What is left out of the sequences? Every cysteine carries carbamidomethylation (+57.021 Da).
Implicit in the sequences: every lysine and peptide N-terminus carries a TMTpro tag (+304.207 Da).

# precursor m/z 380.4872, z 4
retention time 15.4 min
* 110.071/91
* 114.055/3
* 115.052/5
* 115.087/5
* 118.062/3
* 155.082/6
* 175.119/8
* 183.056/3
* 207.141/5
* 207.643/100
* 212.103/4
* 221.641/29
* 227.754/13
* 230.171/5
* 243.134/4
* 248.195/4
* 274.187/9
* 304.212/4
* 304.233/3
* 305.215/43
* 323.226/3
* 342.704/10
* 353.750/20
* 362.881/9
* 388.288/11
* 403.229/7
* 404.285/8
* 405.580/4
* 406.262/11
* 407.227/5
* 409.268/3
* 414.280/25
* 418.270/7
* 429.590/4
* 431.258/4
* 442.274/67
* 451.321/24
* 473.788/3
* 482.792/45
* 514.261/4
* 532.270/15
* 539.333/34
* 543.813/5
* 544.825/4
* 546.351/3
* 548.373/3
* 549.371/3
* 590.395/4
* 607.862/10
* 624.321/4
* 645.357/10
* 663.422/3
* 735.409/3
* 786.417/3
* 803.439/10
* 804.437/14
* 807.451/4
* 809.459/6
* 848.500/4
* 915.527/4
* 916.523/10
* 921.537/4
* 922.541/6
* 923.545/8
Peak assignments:
y1 451.321
y2++ 304.212
y3++ 353.750
y4++ 418.270
y5++ 482.792
y6++ 539.333
b1 442.274
b1++ 221.641
b3++ 342.704
b4++ 407.227
y2-NH3 590.395
y4-H2O++ 409.268
y5-H2O++ 473.788
a1 414.280
internal-IE 243.134
internal-EEVR 514.261
imm H 110.071
tag ion 305.215
Interpretation: HIEEVRK
Confidence: almost certain
Elemental formula: C55[13C]14H117N15[15N]4O18
Explained intensity: 53%
Bond coverage: 6 of 6
Source protein: Stathmin (STMN1, P16949)
Location: 129-135
Organism: Homo sapiens
Neutral mass: 1517.920 Da
Order not fixed by the main ion series: none

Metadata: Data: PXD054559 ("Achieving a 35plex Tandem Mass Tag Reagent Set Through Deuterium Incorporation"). The biological source of the sample is Homo sapiens. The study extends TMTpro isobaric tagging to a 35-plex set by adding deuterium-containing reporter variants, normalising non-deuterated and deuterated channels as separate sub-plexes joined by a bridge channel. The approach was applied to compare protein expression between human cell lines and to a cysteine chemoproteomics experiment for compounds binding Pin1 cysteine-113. The peptides come from proteins digested with trypsin. MS/MS fragmentation: HCD.